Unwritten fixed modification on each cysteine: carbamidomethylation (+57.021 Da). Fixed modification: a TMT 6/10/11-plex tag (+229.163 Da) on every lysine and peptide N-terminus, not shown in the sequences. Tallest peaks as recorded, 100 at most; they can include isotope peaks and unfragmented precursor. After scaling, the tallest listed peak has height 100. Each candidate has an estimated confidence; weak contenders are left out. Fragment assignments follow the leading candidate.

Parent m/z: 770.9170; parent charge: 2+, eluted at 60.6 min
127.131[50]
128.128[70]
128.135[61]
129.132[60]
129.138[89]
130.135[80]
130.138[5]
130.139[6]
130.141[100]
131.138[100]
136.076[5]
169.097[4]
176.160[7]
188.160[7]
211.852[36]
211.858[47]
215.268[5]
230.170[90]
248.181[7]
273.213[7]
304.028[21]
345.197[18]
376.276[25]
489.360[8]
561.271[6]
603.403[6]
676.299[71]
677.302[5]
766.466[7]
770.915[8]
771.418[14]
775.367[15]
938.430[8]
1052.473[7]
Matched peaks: y1 (376.276); y2 (489.360); y3 (603.403); y4 (766.466); b1 (345.197); b3 (561.271); b4 (676.299); b5 (775.367); b6 (938.430); b7 (1052.473); precursor^2+ (770.915); imm(Y) (136.076); tag ion (230.170); reporter ion (127.131); reporter ion (128.128); reporter ion (128.135); reporter ion (129.132); reporter ion (129.138); reporter ion (130.135); reporter ion (130.138); reporter ion (130.139); reporter ion (130.141); reporter ion (131.138); b4 M+1 (677.302); precursor^2+ M+1 (771.418)
Top hit: DSEDVYNLK
Match confidence: 0.99
Formula: C62[13C]8H111N13[15N]2O23
Calculated mass: 1539.8186 Da
Mass error: +0.5 ppm
Bonds covered: 7 of 8
From protein: Carboxymethylenebutenolidase homolog (Cmbl, Q8R1G2)
Location: 160-168
Organism: Mus musculus
Measured neutral mass: 1539.819 Da
Order not shown by the fragments: S2-E3

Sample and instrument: The sample originates from Mus musculus. Sample details: material: liver. Digest: trypsin. The mass spectrometer was Q Exactive HF.